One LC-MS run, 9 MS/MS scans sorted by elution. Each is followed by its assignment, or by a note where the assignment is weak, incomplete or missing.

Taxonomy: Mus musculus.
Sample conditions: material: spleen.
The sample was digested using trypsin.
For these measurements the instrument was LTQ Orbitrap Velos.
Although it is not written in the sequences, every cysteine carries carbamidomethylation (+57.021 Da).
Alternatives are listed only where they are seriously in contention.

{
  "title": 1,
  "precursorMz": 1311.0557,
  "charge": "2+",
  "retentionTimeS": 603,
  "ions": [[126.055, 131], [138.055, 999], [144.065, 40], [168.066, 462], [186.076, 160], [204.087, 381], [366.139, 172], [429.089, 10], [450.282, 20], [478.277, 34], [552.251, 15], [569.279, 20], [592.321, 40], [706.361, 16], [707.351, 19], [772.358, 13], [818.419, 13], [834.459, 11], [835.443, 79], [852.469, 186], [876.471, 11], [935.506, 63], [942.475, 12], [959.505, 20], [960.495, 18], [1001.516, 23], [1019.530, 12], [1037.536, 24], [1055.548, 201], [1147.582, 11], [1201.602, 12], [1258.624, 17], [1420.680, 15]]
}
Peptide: GLIGHNN(+1768.64)K
Match confidence: 0.90
Monoisotopic mass: 2620.1009 Da
Bonds covered: 4 of 7
Precursor neutral mass: 2620.097 Da
Fragment matches: 138.055 [oxonium HexNAc fragment]; 168.066 [oxonium HexNAc-2H2O]; 204.087 [oxonium HexNAc]; 1055.548 [Y1]; 852.469 [Y0]; 366.139 [oxonium HexHexNAc]; 186.076 [oxonium HexNAc-H2O]; 592.321 [b6]; 144.065 [oxonium HexNAc fragment]; 478.277 [b5]; 450.282 [a5]; 569.279 [y5]; 1258.624 [Y2]; 706.361 [b7]; 1420.680 [Y3]; 552.251 [y5-17]; 1201.602 [Y1+Fuc]

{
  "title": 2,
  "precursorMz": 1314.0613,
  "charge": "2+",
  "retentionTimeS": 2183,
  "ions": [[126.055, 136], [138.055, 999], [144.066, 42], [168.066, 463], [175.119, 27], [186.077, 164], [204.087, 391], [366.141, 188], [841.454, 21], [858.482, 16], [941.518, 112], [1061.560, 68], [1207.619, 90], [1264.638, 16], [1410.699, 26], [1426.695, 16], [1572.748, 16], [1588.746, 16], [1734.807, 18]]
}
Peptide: no reliable match
Precursor neutral mass: 2626.108 Da

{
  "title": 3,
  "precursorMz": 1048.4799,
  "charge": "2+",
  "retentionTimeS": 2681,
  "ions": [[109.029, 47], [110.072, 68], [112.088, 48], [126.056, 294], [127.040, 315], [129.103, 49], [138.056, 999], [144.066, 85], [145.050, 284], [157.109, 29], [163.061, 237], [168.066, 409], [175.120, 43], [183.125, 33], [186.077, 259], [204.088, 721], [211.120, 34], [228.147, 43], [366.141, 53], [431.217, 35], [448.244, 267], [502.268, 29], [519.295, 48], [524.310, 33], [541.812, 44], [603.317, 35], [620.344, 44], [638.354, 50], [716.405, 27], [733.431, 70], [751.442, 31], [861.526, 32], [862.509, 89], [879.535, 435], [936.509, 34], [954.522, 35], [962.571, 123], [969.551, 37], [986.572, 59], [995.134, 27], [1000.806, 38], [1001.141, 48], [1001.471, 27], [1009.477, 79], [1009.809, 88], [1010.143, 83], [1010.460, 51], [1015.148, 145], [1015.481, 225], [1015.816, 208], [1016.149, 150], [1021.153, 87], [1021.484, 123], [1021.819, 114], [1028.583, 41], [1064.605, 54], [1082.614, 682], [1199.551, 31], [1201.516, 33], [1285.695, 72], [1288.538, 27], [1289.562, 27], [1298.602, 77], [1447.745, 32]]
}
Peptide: KLN(+1216.42)YTLK
Match confidence: 0.90
Monoisotopic mass: 2094.9454 Da
Bonds covered: 6 of 6
Precursor neutral mass: 2094.945 Da
Fragment matches: 138.056 [oxonium HexNAc fragment]; 204.088 [oxonium HexNAc]; 1082.614 [Y1]; 879.535 [Y0]; 168.066 [oxonium HexNAc-2H2O]; 186.077 [oxonium HexNAc-H2O]; 144.066 [oxonium HexNAc fragment]; 1285.695 [Y2]; 733.431 [b6]; 366.141 [oxonium HexHexNAc]; 638.354 [y5]; 129.103 [y1-18]; 519.295 [b4]; 620.344 [b5]; 541.812 [Y1^2]; 603.317 [b5-17]; 524.310 [y4]; 1447.745 [Y3]; 751.442 [y6]; 502.268 [b4-17]; 716.405 [b6-17]

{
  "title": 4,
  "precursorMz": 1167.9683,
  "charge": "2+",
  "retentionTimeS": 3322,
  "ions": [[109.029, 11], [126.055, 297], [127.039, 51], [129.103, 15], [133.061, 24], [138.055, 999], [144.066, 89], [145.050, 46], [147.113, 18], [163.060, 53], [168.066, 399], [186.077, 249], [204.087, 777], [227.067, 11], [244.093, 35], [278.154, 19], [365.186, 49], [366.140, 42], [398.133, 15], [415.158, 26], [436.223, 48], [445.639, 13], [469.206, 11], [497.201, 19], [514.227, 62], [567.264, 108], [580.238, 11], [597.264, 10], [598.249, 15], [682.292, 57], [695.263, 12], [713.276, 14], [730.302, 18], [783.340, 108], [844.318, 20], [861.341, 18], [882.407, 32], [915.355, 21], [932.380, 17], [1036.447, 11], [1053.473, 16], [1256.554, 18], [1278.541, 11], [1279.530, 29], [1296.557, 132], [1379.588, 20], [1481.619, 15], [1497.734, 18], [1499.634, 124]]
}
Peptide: DQGNVTDMASMK carrying about 1038 Da of N-glycan of unsettled composition
Match confidence: 0.90
Precursor neutral mass: 2333.922 Da
Fragment matches: 138.055 [oxonium HexNAc fragment]; 204.087 [oxonium HexNAc]; 168.066 [oxonium HexNAc-2H2O]; 186.077 [oxonium HexNAc-H2O]; 1296.557 [Y0]; 1499.634 [Y1]; 783.340 [y7]; 567.264 [y5]; 144.066 [oxonium HexNAc fragment]; 514.227 [b5]; 682.292 [y6]; 365.186 [y3]; 436.223 [y4]; 366.140 [oxonium HexHexNAc]; 244.093 [b2]; 882.407 [y8]; 415.158 [b4]; 915.355 [b9-17]; 844.318 [b8-17]; 497.201 [b5-17]; 278.154 [y2]; 147.113 [y1]; 730.302 [b7]; 861.341 [b8]; 932.380 [b9]; 1053.473 [y10]; 598.249 [b6-17]; 129.103 [y1-18]; 398.133 [b4-17]; 713.276 [b7-17]; 227.067 [b2-17]; 1036.447 [y10-17]; 597.264 [b6-18]

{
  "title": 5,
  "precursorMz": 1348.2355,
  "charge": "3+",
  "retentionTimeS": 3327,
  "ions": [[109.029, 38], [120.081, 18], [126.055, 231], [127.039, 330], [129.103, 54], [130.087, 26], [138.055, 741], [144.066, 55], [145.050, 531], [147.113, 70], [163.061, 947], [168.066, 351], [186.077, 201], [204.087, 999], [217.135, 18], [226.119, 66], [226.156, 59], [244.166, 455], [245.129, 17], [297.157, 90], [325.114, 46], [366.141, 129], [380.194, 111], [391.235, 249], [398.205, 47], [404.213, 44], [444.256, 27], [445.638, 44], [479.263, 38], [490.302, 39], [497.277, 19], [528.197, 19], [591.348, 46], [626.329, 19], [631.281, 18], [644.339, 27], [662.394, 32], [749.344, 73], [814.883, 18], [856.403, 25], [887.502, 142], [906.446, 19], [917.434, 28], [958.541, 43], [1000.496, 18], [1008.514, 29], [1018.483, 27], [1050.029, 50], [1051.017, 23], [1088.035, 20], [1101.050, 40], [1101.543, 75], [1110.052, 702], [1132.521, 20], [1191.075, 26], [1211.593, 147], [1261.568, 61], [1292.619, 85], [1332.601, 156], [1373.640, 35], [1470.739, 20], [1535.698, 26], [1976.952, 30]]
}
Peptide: RSN(+2026.69)STPATNEAPQATVFPK
Match confidence: 0.90
Monoisotopic mass: 4041.6942 Da
Bonds covered: 9 of 18
Precursor neutral mass: 4041.685 Da
Fragment matches: 204.087 [oxonium HexNAc]; 138.055 [oxonium HexNAc fragment]; 1110.052 [Y1^2]; 244.166 [y2]; 168.066 [oxonium HexNAc-2H2O]; 391.235 [y3]; 186.077 [oxonium HexNAc-H2O]; 1211.593 [Y2^2]; 887.502 [y8]; 366.141 [oxonium HexHexNAc]; 297.157 [internal APQ]; 1292.619 [Y3^2]; 147.113 [y1]; 226.119 [internal PQ]; 226.156 [y2-18]; 144.066 [oxonium HexNAc fragment]; 129.103 [y1-18]; 398.205 [internal PQAT]; 591.348 [y5]; 958.541 [y9]; 490.302 [y4]; 1373.640 [Y4^2]; 662.394 [y6]; 1008.514 [Y0^2]; 444.256 [y8^2]; 644.339 [internal PQATVF]; 130.087 [y1-17]; 1470.739 [y14]; 497.277 [internal PQATV]; 528.197 [oxonium Hex2HexNAc]; 217.135 [internal FP-28]; 120.081 [immonium F]; 245.129 [internal FP]

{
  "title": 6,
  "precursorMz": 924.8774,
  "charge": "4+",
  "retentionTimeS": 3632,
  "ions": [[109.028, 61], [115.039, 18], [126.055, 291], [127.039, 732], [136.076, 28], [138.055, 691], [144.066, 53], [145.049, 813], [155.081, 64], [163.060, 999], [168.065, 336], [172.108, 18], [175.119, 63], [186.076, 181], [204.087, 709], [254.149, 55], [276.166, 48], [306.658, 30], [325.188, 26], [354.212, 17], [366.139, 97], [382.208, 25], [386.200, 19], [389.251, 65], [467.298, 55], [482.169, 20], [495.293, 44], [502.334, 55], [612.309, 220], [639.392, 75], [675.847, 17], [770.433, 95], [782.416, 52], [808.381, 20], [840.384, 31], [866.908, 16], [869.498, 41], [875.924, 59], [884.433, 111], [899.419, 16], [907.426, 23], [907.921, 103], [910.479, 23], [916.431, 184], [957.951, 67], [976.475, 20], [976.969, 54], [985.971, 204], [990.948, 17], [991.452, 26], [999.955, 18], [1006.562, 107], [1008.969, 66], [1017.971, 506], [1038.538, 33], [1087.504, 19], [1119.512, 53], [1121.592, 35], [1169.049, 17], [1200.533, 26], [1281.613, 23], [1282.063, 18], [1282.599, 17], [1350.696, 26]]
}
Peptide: YGN(+1864.63)M(+15.99)TQDHVMHLLTR
Match confidence: 0.90
Monoisotopic mass: 3695.4847 Da
Bonds covered: 10 of 14
Precursor neutral mass: 3695.480 Da
Fragment matches: 204.087 [oxonium HexNAc]; 138.055 [oxonium HexNAc fragment]; 1017.971 [Y1^2]; 168.065 [oxonium HexNAc-2H2O]; 916.431 [Y0^2]; 186.076 [oxonium HexNAc-H2O]; 1006.562 [y8]; 366.139 [oxonium HexHexNAc]; 770.433 [y6]; 639.392 [y5]; 389.251 [y3]; 175.119 [y1]; 502.334 [y4]; 1119.512 [Y2^2]; 144.066 [oxonium HexNAc fragment]; 276.166 [y2]; 869.498 [y7]; 1121.592 [y9]; 136.076 [immonium Y]; 1350.696 [y11]; 1200.533 [Y3^2]; 482.169 [b4]; 675.847 [y11^2]

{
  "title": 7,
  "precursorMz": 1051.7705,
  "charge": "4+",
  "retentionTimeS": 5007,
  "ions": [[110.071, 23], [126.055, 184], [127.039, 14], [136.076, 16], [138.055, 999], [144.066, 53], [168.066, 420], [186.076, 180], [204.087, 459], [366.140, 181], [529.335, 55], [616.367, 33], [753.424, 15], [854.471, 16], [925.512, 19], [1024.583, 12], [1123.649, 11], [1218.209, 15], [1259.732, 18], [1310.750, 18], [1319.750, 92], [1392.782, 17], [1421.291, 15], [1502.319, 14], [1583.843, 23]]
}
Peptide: FQQLLLRN(+1768.64)ISVVVATHSPTLAK
Match confidence: 0.90
Monoisotopic mass: 4203.0455 Da
Bonds covered: 7 of 21
Precursor neutral mass: 4203.053 Da
Fragment matches: 138.055 [oxonium HexNAc fragment]; 204.087 [oxonium HexNAc]; 168.066 [oxonium HexNAc-2H2O]; 366.140 [oxonium HexHexNAc]; 186.076 [oxonium HexNAc-H2O]; 1319.750 [Y1^2]; 529.335 [y5]; 144.066 [oxonium HexNAc fragment]; 616.367 [y6]; 110.071 [immonium H]; 925.512 [y9]; 1392.782 [Y1+Fuc^2]; 854.471 [y8]; 1421.291 [Y2^2]; 753.424 [y7]; 1218.209 [Y0^2]; 1502.319 [Y3^2]; 1024.583 [y10]; 1123.649 [y11]

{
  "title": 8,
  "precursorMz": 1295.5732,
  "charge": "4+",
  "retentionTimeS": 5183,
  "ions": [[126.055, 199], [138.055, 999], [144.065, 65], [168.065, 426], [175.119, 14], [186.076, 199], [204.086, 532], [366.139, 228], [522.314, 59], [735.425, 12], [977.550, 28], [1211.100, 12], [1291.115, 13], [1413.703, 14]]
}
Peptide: none found
Precursor neutral mass: 5178.264 Da

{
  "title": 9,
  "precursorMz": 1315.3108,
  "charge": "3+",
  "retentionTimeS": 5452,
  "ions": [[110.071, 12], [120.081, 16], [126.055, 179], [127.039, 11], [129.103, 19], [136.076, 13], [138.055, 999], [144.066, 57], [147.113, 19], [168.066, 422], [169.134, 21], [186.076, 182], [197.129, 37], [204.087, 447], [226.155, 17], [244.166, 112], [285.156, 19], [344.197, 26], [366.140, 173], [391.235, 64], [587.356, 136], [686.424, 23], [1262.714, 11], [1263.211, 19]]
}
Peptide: no peptide assigned
Precursor neutral mass: 3942.911 Da